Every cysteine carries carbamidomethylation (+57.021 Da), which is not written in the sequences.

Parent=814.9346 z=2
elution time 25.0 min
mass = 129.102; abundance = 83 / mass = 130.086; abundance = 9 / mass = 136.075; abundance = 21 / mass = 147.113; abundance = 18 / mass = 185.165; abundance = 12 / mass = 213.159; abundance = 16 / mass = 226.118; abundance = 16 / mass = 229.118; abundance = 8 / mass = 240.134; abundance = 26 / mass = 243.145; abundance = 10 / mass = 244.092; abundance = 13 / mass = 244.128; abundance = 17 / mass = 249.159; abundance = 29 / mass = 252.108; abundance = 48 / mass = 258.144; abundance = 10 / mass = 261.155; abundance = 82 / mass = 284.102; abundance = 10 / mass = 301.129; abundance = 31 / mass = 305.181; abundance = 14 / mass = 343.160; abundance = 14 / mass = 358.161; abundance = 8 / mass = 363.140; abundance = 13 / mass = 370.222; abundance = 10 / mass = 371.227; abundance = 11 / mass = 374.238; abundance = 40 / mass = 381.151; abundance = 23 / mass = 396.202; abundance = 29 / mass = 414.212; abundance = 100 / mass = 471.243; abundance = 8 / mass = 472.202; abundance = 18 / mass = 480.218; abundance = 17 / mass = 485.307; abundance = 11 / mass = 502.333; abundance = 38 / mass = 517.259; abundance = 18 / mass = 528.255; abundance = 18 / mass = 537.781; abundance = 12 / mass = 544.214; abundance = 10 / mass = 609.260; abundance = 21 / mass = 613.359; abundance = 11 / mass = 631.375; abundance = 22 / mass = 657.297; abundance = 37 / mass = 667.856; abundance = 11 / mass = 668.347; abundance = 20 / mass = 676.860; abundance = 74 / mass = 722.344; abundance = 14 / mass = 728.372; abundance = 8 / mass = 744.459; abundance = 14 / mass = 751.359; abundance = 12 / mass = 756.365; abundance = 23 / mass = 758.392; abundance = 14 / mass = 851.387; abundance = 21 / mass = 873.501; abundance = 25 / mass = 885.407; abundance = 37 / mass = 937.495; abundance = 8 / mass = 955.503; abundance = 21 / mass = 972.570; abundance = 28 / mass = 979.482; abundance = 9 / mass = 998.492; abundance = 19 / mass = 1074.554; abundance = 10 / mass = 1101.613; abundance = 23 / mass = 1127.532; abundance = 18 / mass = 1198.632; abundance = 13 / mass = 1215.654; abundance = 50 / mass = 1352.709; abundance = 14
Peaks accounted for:
- 129.102: y1-H2O
- 130.086: y1-NH3
- 136.075: Y immonium
- 147.113: y1
- 229.118: EV internal
- 240.134: EK-H2O internal
- 243.145: y2-H2O
- 244.092: NE internal
- 244.128: y2-NH3
- 249.159: a2
- 252.108: HN internal
- 258.144: EK internal
- 261.155: y2
- 301.129: YH internal
- 343.160: NEV internal
- 358.161: EVE internal
- 363.140: HNE-H2O internal
- 371.227: IEK internal
- 374.238: y3
- 381.151: HNE internal
- 396.202: b3-H2O
- 414.212: b3
- 471.243: EVEI internal
- 472.202: NEVE internal
- 480.218: HNEV internal
- 485.307: y4-NH3
- 502.333: y4
- 528.255: b4
- 544.214: YHNE internal
- 613.359: y5-H2O
- 631.375: y5
- 657.297: b5
- 667.856: y11-H2O++
- 668.347: y11-NH3++
- 676.860: y11++
- 728.372: a6
- 744.459: y6
- 756.365: b6
- 758.392: y12++
- 873.501: y7
- 885.407: b7
- 972.570: y8
- 998.492: b8
- 1101.613: y9
- 1127.532: b9
- 1198.632: y10-NH3
- 1215.654: y10
- 1352.709: y11
Ranking: {"LYHNEVEIEKLNK": "99%"}
Chemical formula: C73H117N19O23; Precursor mass error: -1.4 ppm; Explained intensity: 85%; Bond coverage: 12 of 12; From protein: Structural maintenance of chromosomes protein 1A (SMC1A, Q14683); Residues: 228-240; Precursor neutral mass: 1627.855 Da; Order not fixed by the main ion series: none

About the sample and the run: Source species: Homo sapiens. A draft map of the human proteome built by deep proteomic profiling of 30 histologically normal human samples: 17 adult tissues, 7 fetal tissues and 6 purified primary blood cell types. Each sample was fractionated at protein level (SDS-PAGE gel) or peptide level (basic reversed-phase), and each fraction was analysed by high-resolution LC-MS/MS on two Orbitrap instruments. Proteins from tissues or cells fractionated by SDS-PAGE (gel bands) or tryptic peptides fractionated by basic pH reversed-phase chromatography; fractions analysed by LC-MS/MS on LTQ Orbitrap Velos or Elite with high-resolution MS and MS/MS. Experimental condition: clinical group: histologically normal; time: fetal; material: testis; extract: basic reversed-phase peptide fractionation; method: basic reversed-phase fractionation, LTQ Orbitrap Elite; fraction: 21. enzyme=trypsin. Dissociation method: HCD.